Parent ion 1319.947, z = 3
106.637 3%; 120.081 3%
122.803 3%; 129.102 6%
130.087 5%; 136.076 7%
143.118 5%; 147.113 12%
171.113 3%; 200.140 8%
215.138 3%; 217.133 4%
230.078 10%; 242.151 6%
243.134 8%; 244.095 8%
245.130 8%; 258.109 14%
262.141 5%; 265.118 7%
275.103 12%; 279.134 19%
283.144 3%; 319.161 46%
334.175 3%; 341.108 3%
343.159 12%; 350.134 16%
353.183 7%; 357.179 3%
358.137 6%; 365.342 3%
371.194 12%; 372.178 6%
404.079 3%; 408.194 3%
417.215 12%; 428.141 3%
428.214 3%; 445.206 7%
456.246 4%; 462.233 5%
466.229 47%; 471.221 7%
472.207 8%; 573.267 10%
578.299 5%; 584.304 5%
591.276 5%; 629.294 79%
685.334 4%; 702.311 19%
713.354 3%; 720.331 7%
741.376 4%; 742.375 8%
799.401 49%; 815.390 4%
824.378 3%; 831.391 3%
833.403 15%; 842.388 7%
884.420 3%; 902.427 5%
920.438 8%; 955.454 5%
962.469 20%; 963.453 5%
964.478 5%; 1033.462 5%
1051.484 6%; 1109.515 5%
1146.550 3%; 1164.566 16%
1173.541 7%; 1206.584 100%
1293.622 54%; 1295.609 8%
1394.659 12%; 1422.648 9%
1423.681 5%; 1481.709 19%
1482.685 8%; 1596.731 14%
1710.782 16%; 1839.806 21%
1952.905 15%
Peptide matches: {"EYGIQELSMLEELQDNIIENDSTSPFYGIYFGDK": "confident"}
Modifications: none; Monoisotopic mass: 3956.8190 Da; Share of listed intensity explained: 86%; Cleavages seen: 25 of 33; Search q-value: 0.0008; Source protein: Uncharacterized N-acetyltransferase YlbP (ylbP, O34468); Protein's organism: Bacillus subtilis; Order taken from the database: E1-G3, I4-Q5, L13-I17, T23-S24
Peak assignments: imm. F (120.081), y1-18 (129.102), y1-17 (130.087), imm. Y (136.076), int(GI-28) (143.118), y1 (147.113), int(GI) (171.113), int(EL-28) (215.138), int(PF-28) (217.133), int(DN) (230.078), int(IQ) (242.151), int(EL) (243.134), int(QD) (244.095), int(PF) (245.130), int(QE) (258.109), y2 (262.141), a2 (265.118), b2-18 (275.103), y3 (319.161), int(YGI) (334.175), int(DNI) (343.159), b3 (350.134), int(IQE-18) (353.183), int(LQD) (357.179), int(QDN) (358.137), int(IQE) (371.194), int(LEE) (372.178), int(PFY) (408.194), int(GIQE) (428.214), b4-18 (445.206), int(DNII) (456.246), int(YGIQ) (462.233), y4 (466.229), int(LQDN) (471.221), int(IEND) (472.207), b5-18 (573.267), int(PFYGI) (578.299), b5 (591.276), y5 (629.294), b6-18 (702.311), b6 (720.331), y6 (742.375), y7 (799.401), b7-18 (815.390), b7 (833.403), b8-18 (902.427), b8 (920.438), y8 (962.469), b9-18 (1033.462), b9 (1051.484), y9 (1109.515), b10-18 (1146.550), b10 (1164.566), y10 (1206.584), b11 (1293.622), y12 (1394.659), b12 (1422.648), y13 (1481.709), y14 (1596.731), y15 (1710.782), y16 (1839.806), y17 (1952.905)

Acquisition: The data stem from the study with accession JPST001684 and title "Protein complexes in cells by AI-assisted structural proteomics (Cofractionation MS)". organism=Bacillus subtilis subsp. subtilis str. 168. Protease: trypsin. The instrument was Q Exactive.